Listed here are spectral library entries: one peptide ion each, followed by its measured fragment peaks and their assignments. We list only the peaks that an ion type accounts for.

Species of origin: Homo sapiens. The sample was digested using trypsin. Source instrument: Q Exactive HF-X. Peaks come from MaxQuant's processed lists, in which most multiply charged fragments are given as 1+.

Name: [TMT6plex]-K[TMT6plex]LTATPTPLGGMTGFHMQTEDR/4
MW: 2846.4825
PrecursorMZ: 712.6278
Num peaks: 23
104.053 15 immonium M
110.071 73 immonium H
120.081 39 immonium F
175.119 51 y(1)+
230.170 81 whole tag
290.146 22 y(2)+
325.187 18 int. PLGG
520.237 11 y(4)+
587.428 15 b(1)+
648.295 18 y(5)+
779.335 48 y(6)+
801.560 30 b(3)+
872.597 46 b(4)+
916.394 36 y(7)+
945.650 37 a(5)+
955.634 26 b(5)-H2O+
973.645 100 b(5)+
1120.487 17 y(9)+
1143.751 17 a(7)+
1153.735 37 b(7)-H2O+
1171.746 96 b(7)+
1381.883 11 b(9)+
1495.927 25 b(11)+
Conf.: 99%